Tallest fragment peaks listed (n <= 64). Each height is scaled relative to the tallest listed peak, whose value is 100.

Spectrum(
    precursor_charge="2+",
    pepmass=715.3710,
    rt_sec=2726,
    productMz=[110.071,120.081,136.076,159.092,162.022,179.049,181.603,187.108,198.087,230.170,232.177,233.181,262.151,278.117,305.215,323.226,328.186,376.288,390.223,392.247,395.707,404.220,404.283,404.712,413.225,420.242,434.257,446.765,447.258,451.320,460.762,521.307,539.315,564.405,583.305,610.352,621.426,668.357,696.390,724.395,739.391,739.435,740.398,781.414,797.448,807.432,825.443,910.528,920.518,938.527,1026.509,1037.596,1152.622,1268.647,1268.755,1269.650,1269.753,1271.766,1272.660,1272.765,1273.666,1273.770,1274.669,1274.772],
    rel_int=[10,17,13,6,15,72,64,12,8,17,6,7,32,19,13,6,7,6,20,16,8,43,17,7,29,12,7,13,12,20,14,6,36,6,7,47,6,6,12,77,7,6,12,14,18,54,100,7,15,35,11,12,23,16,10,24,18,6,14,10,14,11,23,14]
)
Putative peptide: (tmtpro)-SFANTLVDVC(cam)
Reliability: 99%
Elemental formula: C56[13C]7H101N13[15N]2O20S | Mass error: +2.2 ppm | Matched intensity: 47% | Backbone bonds with an ion: 9 of 9 | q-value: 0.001 | Protein match: 26S proteasome non-ATPase regulatory subunit 2 (Psmd2, Q8VDM4) | Residues: 589-598 | Precursor neutral mass: 1428.727 Da | Cleavage: one end was not made by the enzyme | Stretches of unproven order: none
Annotated peaks:
y1: 179.049
y2: 278.117
b1: 392.247
b2: 539.315
b3: 610.352
b4: 724.395
b5: 825.443
b6: 938.527
b7: 1037.596
b8: 1152.622
b2-H2O: 521.307
b5-H2O: 807.432
b6-H2O: 920.518
a5: 797.448
a6: 910.528
LVD internal: 328.186
imm. F: 120.081
tag ion: 305.215

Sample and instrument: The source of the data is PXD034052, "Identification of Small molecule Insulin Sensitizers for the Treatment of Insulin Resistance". In terms of species, the sample is from Mus musculus. Experimental condition: multiplex: pooled TMTpro-16plex channels of mixed experimental conditions. The protease here was trypsin. Instrument used: Orbitrap Eclipse. Fragmentation used: HCD.